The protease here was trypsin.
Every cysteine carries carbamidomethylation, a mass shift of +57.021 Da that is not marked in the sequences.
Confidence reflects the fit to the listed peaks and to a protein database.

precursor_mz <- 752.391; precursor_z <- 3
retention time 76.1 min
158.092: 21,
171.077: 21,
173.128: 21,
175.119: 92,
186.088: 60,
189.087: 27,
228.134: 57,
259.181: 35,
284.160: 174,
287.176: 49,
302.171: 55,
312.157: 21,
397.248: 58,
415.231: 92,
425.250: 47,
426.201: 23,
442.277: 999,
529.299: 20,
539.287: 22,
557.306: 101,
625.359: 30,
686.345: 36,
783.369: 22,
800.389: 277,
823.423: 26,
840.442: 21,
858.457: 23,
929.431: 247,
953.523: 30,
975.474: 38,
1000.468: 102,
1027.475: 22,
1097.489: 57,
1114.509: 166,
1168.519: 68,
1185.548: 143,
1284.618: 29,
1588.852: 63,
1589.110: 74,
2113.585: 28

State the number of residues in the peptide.
21 residues in total.

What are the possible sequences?
STLLNLESIVANAENEDPAVR (confident)

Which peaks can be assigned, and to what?
158.092  y1-NH3
171.077  b2-H2O
175.119  y1
186.088  AN internal
189.087  b2
228.134  LN internal
284.160  b3-H2O
302.171  b3
397.248  b4-H2O
425.250  y4-NH3
442.277  y4
529.299  b5
557.306  y5
625.359  b6-NH3
686.345  y6
783.369  y7-NH3
800.389  y7
840.442  b8-H2O
858.457  b8
929.431  y8
953.523  b9-H2O
1000.468  y9
1097.489  y10-NH3
1114.509  y10
1168.519  y11-NH3
1185.548  y11
1284.618  y12